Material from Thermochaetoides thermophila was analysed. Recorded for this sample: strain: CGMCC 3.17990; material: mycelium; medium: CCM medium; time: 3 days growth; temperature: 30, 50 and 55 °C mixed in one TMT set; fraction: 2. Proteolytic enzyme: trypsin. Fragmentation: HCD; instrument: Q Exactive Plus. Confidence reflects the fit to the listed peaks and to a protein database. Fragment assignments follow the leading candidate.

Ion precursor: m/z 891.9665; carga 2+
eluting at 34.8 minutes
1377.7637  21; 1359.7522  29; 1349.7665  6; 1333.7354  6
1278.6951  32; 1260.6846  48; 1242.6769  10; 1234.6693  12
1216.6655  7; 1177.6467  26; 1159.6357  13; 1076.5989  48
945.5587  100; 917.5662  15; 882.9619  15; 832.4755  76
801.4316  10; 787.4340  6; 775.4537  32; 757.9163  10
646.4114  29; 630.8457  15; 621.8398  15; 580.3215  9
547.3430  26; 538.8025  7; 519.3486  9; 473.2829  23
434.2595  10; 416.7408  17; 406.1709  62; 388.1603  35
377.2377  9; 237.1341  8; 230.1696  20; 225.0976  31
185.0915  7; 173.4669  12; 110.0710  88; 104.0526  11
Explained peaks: M immonium 104.0526, H immonium 110.0710, internal HS 225.0976, cleaved tag 230.1696, internal VH 237.1341, b(1) 377.2377, y(3)-18 388.1603, y(3) 406.1709, b(2) 434.2595, a(3) 519.3486, b(3) 547.3430, b(4) 646.4114, b(12)^2 757.9163, b(5) 775.4537, b(13)^2 801.4316, b(6) 832.4755, precursor-18^2 882.9619, a(7) 917.5662, b(7) 945.5587, b(8) 1076.5989, b(9)-18 1159.6357, b(9) 1177.6467, b(10)-18 1260.6846, b(10) 1278.6951, a(11) 1349.7665, b(11)-18 1359.7522, b(11) 1377.7637
Rank 1: [TMT6plex]-FGIVEGLMTTVHSY
Match probability: 99%
Alternative assignments: none in contention
Modifications: a TMT 6/10/11-plex tag on the N-terminus | Formula: C79[13C]4H128N17[15N]O23S | Calculated monoisotopic mass: 1781.9225 Da | Share of listed intensity explained: 85% | Backbone bonds with an ion: 13 of 13 | Peptide ends: one end was not made by the enzyme | Residues whose order the peaks leave open: none